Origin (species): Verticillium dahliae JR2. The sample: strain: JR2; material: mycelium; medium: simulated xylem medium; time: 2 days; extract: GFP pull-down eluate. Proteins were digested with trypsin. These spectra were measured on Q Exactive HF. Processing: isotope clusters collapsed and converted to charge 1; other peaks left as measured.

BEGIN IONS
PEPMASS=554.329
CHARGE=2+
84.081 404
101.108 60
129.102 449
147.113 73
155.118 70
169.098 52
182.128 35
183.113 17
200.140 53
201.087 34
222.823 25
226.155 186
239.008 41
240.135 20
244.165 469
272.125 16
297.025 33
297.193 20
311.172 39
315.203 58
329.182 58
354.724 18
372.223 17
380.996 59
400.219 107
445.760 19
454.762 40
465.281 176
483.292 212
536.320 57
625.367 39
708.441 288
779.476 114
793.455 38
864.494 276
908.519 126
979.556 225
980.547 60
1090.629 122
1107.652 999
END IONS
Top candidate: KAEAPKPAAPK
P(correct): 99%
Chemical formula: C50H86N14O14 | Calculated monoisotopic mass: 1106.6448 Da | Explained intensity: 91% | Bond coverage: 8 of 10 | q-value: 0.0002 | Protein match: Elongation factor 1-gamma (BJF96_g5925, A0A2J8CL00) | Species: Verticillium dahliae | Precursor neutral mass: 1106.643 Da
Ion assignments:
immonium K-NH3: 84.081
a1: 101.108
y1-H2O: 129.102
y1: 147.113
int(AP): 169.098
b2-H2O: 182.128
b2-NH3: 183.113
b2: 200.140
int(AE): 201.087
y2-H2O: 226.155
b5-H2O++: 240.135
y2: 244.165
int(AEA): 272.125
y3-H2O: 297.193
b3-H2O: 311.172
y3: 315.203
b3: 329.182
y7++: 354.724
a4: 372.223
b4: 400.219
y9-H2O++: 445.760
y9++: 454.762
int(PKPAA): 465.281
y5: 483.292
b6: 625.367
y7: 708.441
y8: 779.476
b8: 793.455
b9: 864.494
y9: 908.519
y10: 979.556
p: 1107.652